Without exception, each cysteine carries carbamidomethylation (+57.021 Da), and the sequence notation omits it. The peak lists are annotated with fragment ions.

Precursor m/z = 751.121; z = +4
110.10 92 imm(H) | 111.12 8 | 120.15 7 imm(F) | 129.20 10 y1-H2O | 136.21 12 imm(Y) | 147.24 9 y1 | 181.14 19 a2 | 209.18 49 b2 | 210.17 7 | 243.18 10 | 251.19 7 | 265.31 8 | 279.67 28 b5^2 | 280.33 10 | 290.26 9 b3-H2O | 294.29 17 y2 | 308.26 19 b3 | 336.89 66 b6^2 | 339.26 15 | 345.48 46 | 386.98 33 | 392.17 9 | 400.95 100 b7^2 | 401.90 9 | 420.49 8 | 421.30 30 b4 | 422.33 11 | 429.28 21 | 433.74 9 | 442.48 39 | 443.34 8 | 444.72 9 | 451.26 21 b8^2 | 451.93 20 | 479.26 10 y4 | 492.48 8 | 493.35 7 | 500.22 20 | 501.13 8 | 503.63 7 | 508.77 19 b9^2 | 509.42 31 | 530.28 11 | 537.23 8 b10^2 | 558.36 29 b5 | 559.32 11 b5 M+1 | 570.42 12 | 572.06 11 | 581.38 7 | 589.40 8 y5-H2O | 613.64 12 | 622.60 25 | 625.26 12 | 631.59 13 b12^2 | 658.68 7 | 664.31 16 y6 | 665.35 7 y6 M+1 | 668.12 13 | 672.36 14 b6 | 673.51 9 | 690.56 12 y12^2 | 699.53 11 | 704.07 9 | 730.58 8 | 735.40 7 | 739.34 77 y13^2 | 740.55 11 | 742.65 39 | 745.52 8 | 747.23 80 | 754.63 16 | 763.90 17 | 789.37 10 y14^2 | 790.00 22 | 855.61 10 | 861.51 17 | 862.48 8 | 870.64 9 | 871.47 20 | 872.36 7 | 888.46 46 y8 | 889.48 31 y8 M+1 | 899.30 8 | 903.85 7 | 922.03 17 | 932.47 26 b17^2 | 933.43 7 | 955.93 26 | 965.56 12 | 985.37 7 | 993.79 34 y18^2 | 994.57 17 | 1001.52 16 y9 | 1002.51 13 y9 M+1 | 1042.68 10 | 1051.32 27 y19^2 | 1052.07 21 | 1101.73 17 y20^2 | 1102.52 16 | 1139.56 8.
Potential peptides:
* HAVIHNQTN[Deamidated]GSTYTPLQHIHSGQGQFK | 0.40
* HAVIHNQTNGSTYTPLQ[Deamidated]HIHSGQGQFK | 0.30
* HAVIHNQTNGSTYTPLQHIHSGQ[Deamidated]GQFK | 0.15
The site of the modification is ambiguous.

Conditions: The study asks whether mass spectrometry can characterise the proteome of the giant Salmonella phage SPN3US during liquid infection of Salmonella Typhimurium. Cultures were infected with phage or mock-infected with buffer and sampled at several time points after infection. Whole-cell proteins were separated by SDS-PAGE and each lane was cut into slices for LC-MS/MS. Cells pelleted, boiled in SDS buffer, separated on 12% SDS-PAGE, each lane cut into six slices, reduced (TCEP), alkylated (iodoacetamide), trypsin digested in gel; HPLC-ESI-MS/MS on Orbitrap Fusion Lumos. Sample conditions: organism: Salmonella enterica serovar Typhimurium; material: cells; medium: M9CA medium with glucose. Peptides were produced with trypsin as the protease. Mass spectrometer used: Orbitrap Fusion Lumos. MS2 resolution: low (0.5 m/z tolerance).